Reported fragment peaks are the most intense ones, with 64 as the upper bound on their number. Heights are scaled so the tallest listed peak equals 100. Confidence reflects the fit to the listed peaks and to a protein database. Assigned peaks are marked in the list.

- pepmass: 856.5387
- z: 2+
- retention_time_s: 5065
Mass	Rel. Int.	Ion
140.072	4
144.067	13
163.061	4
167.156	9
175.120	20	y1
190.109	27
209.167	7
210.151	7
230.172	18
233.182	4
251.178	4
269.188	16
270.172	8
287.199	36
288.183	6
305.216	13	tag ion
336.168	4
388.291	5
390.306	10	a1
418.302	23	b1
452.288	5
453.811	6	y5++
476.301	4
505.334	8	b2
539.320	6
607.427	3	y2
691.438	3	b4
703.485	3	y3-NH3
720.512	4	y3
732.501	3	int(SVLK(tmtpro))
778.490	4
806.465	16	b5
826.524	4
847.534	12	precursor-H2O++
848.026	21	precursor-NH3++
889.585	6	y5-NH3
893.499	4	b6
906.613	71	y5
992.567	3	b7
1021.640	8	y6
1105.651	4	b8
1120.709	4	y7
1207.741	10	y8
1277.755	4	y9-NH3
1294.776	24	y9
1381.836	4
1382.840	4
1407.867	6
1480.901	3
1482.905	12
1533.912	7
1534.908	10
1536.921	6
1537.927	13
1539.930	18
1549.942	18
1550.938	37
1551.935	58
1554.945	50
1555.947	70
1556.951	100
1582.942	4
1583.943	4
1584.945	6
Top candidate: (tmtpro)-LSSVDSVLK(tmtpro)R
Assignment confidence: 99%
Close rivals: n/a
Mods: a TMTpro tag on the N-terminus and a TMTpro tag on K9
Theoretical neutral mass: 1711.0489 Da
Share of listed intensity explained: 31%
Precursor neutral mass: 1711.063 Da
Stretches of unproven order: none

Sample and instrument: The sample material stems from Mus musculus. Sample details: run type: fraction series; material: neocortex; fraction: basic pH fraction 20. Proteins were cut into peptides with trypsin. Tandem mass spectra were obtained on Orbitrap Exploris 480 by means of HCD fragmentation.